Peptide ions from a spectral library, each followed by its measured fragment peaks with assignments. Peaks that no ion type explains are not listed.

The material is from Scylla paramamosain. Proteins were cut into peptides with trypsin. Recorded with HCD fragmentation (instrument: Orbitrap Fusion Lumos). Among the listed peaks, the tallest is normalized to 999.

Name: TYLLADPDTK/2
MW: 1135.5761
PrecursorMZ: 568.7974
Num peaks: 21
129.10 76 y_1-H2O
136.08 240 immonium Y
147.11 39 y_1
199.18 69 internal LL-CO
213.09 88 internal DP
227.18 53 internal LL
230.15 50 y_2-H2O
237.12 999 a_2
248.16 297 y_2
265.12 359 b_2
300.16 34 internal LAD
314.13 106 internal PDT
328.11 35 internal DPD
363.19 42 y_3
378.20 44 b_3
442.23 89 y_4-H2O
460.24 587 y_4
575.27 47 y_5
646.30 100 y_6
759.39 121 y_7
872.47 100 y_8
Confidence: 0.99